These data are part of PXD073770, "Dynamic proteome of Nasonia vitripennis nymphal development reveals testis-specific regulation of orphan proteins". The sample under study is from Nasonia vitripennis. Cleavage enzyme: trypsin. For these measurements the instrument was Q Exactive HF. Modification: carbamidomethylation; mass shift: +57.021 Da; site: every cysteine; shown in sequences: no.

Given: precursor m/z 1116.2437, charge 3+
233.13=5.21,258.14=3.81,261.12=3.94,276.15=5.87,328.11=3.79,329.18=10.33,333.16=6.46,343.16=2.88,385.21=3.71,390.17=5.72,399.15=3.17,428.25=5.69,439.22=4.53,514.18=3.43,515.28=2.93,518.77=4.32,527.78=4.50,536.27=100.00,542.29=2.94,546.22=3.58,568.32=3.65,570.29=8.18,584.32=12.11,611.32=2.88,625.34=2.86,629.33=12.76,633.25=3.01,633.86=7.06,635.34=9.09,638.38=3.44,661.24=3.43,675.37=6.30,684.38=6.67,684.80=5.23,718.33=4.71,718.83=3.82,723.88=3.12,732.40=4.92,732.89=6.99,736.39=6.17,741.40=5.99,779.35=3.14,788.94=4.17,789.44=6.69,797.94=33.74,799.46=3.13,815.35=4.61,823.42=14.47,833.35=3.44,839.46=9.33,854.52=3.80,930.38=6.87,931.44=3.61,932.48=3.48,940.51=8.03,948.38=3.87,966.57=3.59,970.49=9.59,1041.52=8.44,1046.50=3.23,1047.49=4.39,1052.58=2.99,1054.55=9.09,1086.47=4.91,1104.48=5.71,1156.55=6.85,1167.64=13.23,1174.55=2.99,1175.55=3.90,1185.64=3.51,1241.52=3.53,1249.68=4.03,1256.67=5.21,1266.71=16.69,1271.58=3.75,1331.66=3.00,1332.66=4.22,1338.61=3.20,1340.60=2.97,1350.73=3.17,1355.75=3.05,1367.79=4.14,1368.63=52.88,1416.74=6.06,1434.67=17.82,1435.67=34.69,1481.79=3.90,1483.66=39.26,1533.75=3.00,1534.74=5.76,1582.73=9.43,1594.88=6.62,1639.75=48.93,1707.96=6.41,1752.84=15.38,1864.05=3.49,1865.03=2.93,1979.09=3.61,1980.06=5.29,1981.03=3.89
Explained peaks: 276.15 -> y2+ +EK, 439.22 -> y3+ +Y, 536.27 -> y4+ +P, 635.34 -> y5+ +V, 736.39 -> y6+ +T, 823.42 -> y7+ +S, 970.49 -> y8+ +F, 1041.52 -> y9+ +A, 1156.55 -> y10+ +D, 1271.58 -> y11+ +D, 1368.63 -> y12+ +P, 1483.66 -> y13+ +D, 1582.73 -> y14+ +V, 1639.75 -> y15+ +G, 1752.84 -> y16+ +I, 515.28 -> b5+, 258.14 -> b5++, 629.33 -> b6+ +N, 839.46 -> b8+ +PL, 940.51 -> b9+ +T, 1054.55 -> b10+ +N, 527.78 -> b10++, 1167.64 -> b11+ +L, 584.32 -> b11++, 1266.71 -> b12+ +V, 633.86 -> b12++, 684.38 -> b13++ +T, 1481.79 -> b14+ +N, 741.40 -> b14++, 1594.88 -> b15+ +L, 797.94 -> b15++, 1707.96 -> b16+ +I, 1864.05 -> b18+ +GV, 1979.09 -> b19+ +D, 611.32 -> b6-H2O+, 518.77 -> b10-H2O++, 1249.68 -> b12-NH3+, 625.34 -> b12-NH3++, 1350.73 -> b13-NH3+, 675.37 -> b13-H2O++, 732.40 -> b14-H2O++, 732.89 -> b14-NH3++, 788.94 -> b15-H2O++, 233.13 -> internal-PY-CO, 261.12 -> internal-PY, 328.11 -> internal-DPD, 329.18 -> internal-LTN, 385.21 -> internal-IGVD, 390.17 -> internal-PYE, 399.15 -> internal-PDDA, 428.25 -> internal-TNLV, 546.22 -> internal-PDDAF, 633.25 -> internal-PDDAFS, 638.38 -> internal-PLTNLV, 789.44 -> b15-H2O++ isotope
Top hit: TLGDKNPLTNLVTNLIGVDPDDAFSTVPYEK - almost certain
PTMs: none; Precursor error: +3.4 ppm; Intensity explained: 73%; Cleavages seen: 24 of 30; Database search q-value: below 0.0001; Source protein: Leukotriene A(4) hydrolase (A0A7M7G9D0); Position in protein: 396-426; Species: Nasonia vitripennis; Precursor neutral mass: 3345.709 Da
Probable second peptide in the scan: VQDNIPNSWSGYEGYVVPYQDTFDVFFR (3+, m/z 1114.85): 343.16 -> b3+, 568.32 -> y4+, 570.29 -> b5+, 1046.50 -> y8+, 1174.55 -> y9+, 1434.67 -> y11+